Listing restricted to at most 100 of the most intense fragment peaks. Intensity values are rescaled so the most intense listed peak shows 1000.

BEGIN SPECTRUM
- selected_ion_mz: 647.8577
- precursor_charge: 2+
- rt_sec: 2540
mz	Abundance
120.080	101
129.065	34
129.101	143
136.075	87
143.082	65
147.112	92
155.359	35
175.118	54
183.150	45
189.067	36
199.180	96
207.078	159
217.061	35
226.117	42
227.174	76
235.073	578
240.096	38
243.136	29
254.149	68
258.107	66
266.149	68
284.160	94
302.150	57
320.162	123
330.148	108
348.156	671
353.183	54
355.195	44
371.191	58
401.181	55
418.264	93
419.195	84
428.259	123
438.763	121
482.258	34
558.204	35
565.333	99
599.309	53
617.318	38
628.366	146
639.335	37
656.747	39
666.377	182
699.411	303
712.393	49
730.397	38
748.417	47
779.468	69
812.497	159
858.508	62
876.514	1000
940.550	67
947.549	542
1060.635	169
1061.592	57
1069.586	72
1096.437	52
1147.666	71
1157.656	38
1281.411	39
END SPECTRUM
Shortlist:
- M(ox)SLAPLTFGTLK (confidence 0.99)
Mods: oxidation on M1; Molecular formula: C59H99N13O17S; Intensity explained: 66%; Backbone bonds with an ion: 9 of 11; Observed mass: 1293.701 Da
Assignments:
120.08 → imm. F
129.10 → y1-H2O
147.11 → y1
207.08 → a2
217.06 → b2-H2O
235.07 → b2
284.16 → b3-CH4SO
320.16 → a3
330.15 → b3-H2O
348.16 → b3
355.20 → b4-CH4SO
401.18 → b4-H2O
418.26 → y4
419.20 → b4
438.76 → y8++
565.33 → y5
639.34 → parent-NH3++
666.38 → y6
779.47 → y7
858.51 → y8-H2O
876.51 → y8
947.55 → y9
1060.64 → y10
1147.67 → y11

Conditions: Proteolysis: trypsin. The mass spectrometer used was Orbitrap Exploris 480, with HCD as the fragmentation method.